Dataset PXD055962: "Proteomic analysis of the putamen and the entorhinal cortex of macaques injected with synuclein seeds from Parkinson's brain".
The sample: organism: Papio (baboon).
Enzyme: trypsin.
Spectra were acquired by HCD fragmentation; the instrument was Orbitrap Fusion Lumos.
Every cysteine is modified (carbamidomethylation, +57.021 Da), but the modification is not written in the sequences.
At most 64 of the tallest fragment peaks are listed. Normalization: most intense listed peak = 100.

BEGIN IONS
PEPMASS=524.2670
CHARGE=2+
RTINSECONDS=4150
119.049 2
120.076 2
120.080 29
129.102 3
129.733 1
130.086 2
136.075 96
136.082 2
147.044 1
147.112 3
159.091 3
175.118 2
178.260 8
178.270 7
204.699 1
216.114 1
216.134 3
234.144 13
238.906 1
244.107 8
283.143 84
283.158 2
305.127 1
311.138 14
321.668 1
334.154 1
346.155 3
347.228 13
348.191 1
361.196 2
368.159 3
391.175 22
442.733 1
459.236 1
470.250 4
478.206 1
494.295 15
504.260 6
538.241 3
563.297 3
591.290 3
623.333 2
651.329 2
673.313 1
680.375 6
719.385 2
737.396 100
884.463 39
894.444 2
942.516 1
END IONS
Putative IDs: {"YFGWFLSK": "secure"}
PTMs: none | Molecular formula: C55H70N10O11 | Theoretical neutral mass: 1046.5226 Da | Precursor error: -3.0 ppm | Backbone bonds with an ion: 7 of 7 | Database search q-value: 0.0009 | Neutral mass: 1046.519 Da | Order taken from the database: none
Fragment matches: 120.080 is immonium F, 129.102 is y(1)-H2O, 130.086 is y(1)-NH3, 136.075 is immonium Y, 147.112 is y(1), 159.091 is immonium W, 216.114 is int GW-CO, 216.134 is y(2)-H2O, 234.144 is y(2), 244.107 is int GW, 283.143 is a(2), 311.138 is b(2), 334.154 is int WF, 347.228 is y(3), 348.191 is int FLS, 368.159 is b(3), 391.175 is int FGW, 442.733 is y(7)^2, 494.295 is y(4), 504.260 is int GWFL, 538.241 is int FGWF, 680.375 is y(5), 719.385 is y(6)-H2O, 737.396 is y(6), 884.463 is y(7)